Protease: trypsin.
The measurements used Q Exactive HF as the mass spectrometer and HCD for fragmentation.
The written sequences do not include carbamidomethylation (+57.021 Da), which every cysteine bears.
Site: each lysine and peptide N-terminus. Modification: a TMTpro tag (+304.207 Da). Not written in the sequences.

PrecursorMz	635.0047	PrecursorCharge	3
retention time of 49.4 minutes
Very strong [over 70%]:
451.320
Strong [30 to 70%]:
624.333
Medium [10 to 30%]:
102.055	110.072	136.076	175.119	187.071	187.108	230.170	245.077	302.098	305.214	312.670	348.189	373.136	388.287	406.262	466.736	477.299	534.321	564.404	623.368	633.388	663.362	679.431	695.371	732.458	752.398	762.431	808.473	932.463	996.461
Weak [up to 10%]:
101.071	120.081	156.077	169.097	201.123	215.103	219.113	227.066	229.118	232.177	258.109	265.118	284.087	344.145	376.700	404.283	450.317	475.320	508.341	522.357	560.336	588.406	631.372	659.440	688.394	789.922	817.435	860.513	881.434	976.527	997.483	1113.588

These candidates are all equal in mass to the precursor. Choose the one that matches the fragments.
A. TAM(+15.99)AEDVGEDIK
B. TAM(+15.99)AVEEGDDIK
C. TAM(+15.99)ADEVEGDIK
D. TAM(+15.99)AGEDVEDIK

The answer is TAM(+15.99)AGEDVEDIK, option D. For the b and y ions, the match counts are 8 for A, 7 for B, 7 for C and 11 for D.

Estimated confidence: secure
Ion assignments:
451.320 y(1)
624.333 b(3)
477.299 b(2)
679.431 y(3)
564.404 y(2)
996.461 b(7)
695.371 b(4)
808.473 y(4)
305.214 tag ion
102.055 imm(E)
932.463 b(7)-CH4SO
752.398 b(5)
406.262 b(1)
302.098 GED internal
373.136 AGED internal
258.109 AGE internal
881.434 b(6)
560.336 b(3)-CH4SO
631.372 b(4)-CH4SO
817.435 b(6)-CH4SO
344.145 EDV internal
284.087 GED-H2O internal
688.394 b(5)-CH4SO